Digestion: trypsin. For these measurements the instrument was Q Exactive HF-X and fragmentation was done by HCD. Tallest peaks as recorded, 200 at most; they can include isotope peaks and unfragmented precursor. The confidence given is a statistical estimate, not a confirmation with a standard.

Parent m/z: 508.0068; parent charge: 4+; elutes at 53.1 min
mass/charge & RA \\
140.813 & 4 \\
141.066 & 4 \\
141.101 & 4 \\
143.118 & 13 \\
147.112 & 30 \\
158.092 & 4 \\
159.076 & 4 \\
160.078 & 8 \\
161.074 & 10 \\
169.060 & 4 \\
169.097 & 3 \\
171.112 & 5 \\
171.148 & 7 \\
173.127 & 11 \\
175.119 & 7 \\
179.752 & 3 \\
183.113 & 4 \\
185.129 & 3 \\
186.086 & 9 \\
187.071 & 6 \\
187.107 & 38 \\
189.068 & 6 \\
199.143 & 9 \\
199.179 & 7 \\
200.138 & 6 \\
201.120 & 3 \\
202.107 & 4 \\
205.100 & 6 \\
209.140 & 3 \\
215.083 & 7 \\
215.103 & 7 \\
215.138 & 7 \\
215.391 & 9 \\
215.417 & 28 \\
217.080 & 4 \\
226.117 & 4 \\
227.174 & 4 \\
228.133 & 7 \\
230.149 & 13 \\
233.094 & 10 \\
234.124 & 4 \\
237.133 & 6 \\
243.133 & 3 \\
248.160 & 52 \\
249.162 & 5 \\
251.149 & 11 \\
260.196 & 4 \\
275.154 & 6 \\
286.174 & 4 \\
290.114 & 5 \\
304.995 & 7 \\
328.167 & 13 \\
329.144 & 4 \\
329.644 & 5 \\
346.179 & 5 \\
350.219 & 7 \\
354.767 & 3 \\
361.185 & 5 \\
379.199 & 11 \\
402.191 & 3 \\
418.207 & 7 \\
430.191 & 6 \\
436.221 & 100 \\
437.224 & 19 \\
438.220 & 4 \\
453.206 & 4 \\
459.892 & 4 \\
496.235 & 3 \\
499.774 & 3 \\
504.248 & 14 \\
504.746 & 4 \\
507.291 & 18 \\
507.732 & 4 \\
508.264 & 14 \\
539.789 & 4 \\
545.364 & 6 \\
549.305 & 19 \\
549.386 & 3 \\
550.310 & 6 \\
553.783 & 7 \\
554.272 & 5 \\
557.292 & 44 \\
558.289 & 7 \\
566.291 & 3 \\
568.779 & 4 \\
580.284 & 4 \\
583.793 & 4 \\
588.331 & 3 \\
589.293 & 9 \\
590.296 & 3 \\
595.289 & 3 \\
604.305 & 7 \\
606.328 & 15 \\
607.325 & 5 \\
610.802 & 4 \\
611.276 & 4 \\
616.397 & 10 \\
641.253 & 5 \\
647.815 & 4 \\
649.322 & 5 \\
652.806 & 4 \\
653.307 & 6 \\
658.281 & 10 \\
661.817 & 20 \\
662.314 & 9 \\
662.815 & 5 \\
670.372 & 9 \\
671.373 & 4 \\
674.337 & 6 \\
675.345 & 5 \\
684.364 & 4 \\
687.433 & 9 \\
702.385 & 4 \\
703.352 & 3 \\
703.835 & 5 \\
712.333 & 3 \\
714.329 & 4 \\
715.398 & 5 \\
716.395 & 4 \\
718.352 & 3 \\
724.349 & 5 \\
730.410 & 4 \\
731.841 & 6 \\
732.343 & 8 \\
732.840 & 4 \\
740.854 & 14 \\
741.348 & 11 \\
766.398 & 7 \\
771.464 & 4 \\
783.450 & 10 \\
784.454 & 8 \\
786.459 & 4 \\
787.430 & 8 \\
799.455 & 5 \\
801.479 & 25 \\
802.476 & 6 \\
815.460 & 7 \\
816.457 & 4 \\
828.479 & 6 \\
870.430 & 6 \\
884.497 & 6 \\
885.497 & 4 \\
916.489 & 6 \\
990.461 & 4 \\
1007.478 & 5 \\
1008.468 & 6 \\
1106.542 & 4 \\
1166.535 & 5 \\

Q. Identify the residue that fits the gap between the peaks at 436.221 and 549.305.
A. The step is 113.084; leucine or isoleucine (L/I) has residue mass 113.084 and matches it.

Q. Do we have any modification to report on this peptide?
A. No, nothing to report.

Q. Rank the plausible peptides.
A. ADKDNNVLHVTDTGIGMTK (high, 99%)

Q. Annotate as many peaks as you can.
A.
| m/z | ion |
|---|---|
| 143.118 | GI-CO internal |
| 147.112 | y1 |
| 159.076 | a2 |
| 161.074 | GM-CO internal |
| 169.060 | b2-H2O |
| 171.112 | GI internal |
| 187.071 | b2 |
| 189.068 | GM internal |
| 205.100 | MT-CO internal |
| 209.140 | HV-CO internal |
| 215.083 | MT-H2O internal |
| 217.080 | TD internal |
| 228.133 | GIG internal |
| 230.149 | y2-H2O |
| 233.094 | MT internal |
| 237.133 | HV internal |
| 248.160 | y2 |
| 249.162 | y2 13C |
| 251.149 | LH internal |
| 275.154 | y5++ |
| 290.114 | GMT internal |
| 329.644 | b6++ |
| 350.219 | VLH internal |
| 361.185 | y3-H2O |
| 379.199 | y3 |
| 418.207 | y4-H2O |
| 430.191 | b4 |
| 436.221 | y4 |
| 437.224 | y4 13C |
| 453.206 | HVTD internal |
| 504.248 | b9++ |
| 504.746 | b9++ 13C |
| 549.305 | y5 |
| 550.310 | y5 13C |
| 553.783 | b10++ |
| 580.284 | y11++ |
| 589.293 | y6-NH3 |
| 590.296 | y6-NH3 13C |
| 604.305 | b11++ |
| 606.328 | y6 |
| 641.253 | b6-NH3 |
| 652.806 | b12-H2O++ |
| 653.307 | b12-NH3++ |
| 658.281 | b6 |
| 661.817 | b12++ |
| 662.314 | b12++ 13C |
| 662.815 | b12++ 13C2 |
| 703.835 | b13-NH3++ |
| 731.841 | b14-H2O++ |
| 732.343 | b14-NH3++ |
| 732.840 | b14-NH3++ 13C |
| 740.854 | b14++ |
| 870.430 | b8 |
| 990.461 | b9-NH3 |
| 1007.478 | b9 |

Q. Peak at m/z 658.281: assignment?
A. The signal at m/z 658.281 is annotated b6: the first 6 residues (ADKDNN), charge 1+.

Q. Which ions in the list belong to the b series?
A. b2, b4, b6, b8, b9, b10, b11, b12 and b14.